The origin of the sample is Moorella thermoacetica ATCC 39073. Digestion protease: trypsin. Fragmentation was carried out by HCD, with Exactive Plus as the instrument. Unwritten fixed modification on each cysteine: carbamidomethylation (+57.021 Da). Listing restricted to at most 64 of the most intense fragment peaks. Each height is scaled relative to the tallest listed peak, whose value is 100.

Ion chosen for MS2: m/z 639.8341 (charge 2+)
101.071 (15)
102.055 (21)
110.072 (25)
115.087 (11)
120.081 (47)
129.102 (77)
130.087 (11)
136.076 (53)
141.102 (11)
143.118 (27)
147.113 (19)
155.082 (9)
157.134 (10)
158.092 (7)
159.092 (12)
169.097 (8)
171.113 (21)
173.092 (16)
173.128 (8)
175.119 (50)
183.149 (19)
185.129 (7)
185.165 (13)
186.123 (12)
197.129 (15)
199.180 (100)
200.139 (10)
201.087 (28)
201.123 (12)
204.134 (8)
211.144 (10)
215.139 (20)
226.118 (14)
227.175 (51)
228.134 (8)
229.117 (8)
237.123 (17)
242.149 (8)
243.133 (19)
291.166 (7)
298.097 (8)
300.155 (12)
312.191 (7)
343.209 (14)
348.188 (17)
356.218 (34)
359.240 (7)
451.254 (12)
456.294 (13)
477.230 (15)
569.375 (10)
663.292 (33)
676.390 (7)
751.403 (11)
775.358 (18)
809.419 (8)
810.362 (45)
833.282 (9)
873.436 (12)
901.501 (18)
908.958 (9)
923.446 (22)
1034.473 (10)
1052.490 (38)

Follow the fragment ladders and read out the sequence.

The precursor has m/z 639.8341 and charge 2+, which gives a neutral mass of 1277.654 Da.

y ladder from the C-terminus, baseline water + proton = 19.018:
y1 147.113: +128.095 = K
y2 204.134: +57.021 = G
y3 291.166: +87.032 = S
y4 348.188: +57.022 = G
y5 477.230: +129.042 = E
y? 663.292: +186.062 = a gap that fits W, or A + D, or E + G (order open)
y? 810.362: +147.070 = F
y? 923.446: +113.084 = L/I
y? 1052.490: +129.044 = E
Remaining mass between the last y ion and MH+: 226.17 = maybe L/I + L/I

b series, N-terminal residue first, counted from a proton (1.007):
b2 227.175: +226.168 = maybe L/I + L/I
b3 356.218: +129.043 = E

Partial sequence: [226.168 Da]ELF[186.062 Da]EGSGK. Any L could be I.

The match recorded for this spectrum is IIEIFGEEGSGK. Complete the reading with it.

The gap of 226.168 is II, calculated 226.168.
The gap of 186.062 is GE, calculated 186.064.
Total: 1277.650 Da calculated, 1277.654 Da from the precursor.

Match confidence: 99%
Marked peaks:
102.055	Imm-E
120.081	Imm-F
129.102	y(1)-H2O
130.087	y(1)-NH3
147.113	y(1)
186.123	y(2)-H2O
199.180	a(2)
204.134	y(2)
227.175	b(2)
291.166	y(3)
348.188	y(4)
356.218	b(3)
477.230	y(5)
663.292	y(7)
810.362	y(8)
923.446	y(9)
1034.473	y(10)-H2O
1052.490	y(10)